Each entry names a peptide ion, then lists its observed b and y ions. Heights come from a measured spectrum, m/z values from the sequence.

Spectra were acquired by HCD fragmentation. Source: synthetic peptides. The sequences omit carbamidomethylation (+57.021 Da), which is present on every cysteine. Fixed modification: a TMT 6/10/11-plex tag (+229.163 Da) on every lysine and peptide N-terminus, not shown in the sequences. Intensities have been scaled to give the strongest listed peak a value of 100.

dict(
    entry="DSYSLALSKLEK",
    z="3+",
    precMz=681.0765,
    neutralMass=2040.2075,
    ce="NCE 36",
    MZ=[345.197, 376.276, 432.229, 488.334, 505.318, 531.850, 588.392, 595.292, 618.402, 623.910, 712.414, 723.968, 768.956, 795.409, 805.500, 833.477, 849.016, 866.446, 975.660, 979.530, 1062.692, 1066.562, 1175.776, 1246.813, 1359.898, 1446.930],
    abundance=[94, 100, 45, 30, 70, 59, 43, 45, 76, 48, 57, 42, 35, 66, 24, 54, 67, 97, 17, 44, 43, 18, 21, 18, 5, 5],
    ann=["b1", "y1", "b2", "y4 2+", "y2", "y5 2+", "y6 2+", "b3", "y3", "y7 2+", "b9 2+", "y9 2+", "b10 2+", "b5", "y10 2+", "b11 2+", "y11 2+", "b6", "y4", "b7", "y5", "b8", "y6", "y7", "y8", "y9"]
)

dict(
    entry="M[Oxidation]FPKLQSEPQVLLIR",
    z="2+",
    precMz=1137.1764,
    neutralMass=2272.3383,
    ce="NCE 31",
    MZ=[175.119, 377.206, 524.274, 838.551, 875.543, 880.495, 937.036, 949.077, 993.579, 1050.121, 1054.625, 1091.669, 1182.684, 1295.768, 1435.802, 1750.079],
    abundance=[44, 22, 22, 100, 100, 11, 22, 67, 22, 11, 22, 11, 33, 22, 22, 33],
    ann=["y1", "b1", "b2", "y7", "y13 2+", "b11 2+", "b12 2+", "y14 2+", "b13 2+", "b14 2+", "y9", "b5", "y10", "y11", "b8", "y13"]
)

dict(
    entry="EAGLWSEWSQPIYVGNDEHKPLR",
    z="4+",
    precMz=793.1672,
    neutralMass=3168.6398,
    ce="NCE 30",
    MZ=[175.119, 359.213, 385.256, 430.250, 487.271, 504.811, 589.663, 600.355, 647.857, 697.391, 766.401, 778.923, 786.435, 835.465, 873.467, 883.991, 948.020, 991.536, 1002.509, 1008.615, 1084.576, 1188.589, 1275.621, 1294.707, 1403.679],
    abundance=[3, 1, 5, 2, 4, 3, 9, 20, 10, 12, 5, 21, 19, 10, 9, 100, 4, 18, 50, 3, 6, 4, 5, 3, 4],
    ann=["y1", "b1", "y3", "b2", "b3", "y6 2+", "y13 3+", "b4", "y9 2+", "y10 2+", "y17 3+", "y11 2+", "b5", "y12 2+", "b6", "y13 2+", "y14 2+", "y15 2+", "b7", "y6", "y16 2+", "b8", "b9", "y9", "b10"]
)

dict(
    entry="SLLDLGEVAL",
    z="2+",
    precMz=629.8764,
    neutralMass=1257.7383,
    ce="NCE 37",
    MZ=[132.102, 203.139, 317.202, 430.286, 543.370, 658.397, 771.481, 828.503, 957.545, 1056.614],
    abundance=[11, 20, 4, 10, 12, 73, 29, 53, 100, 5],
    ann=["y1", "y2", "b1", "b2", "b3", "b4", "b5", "b6", "b7", "b8"]
)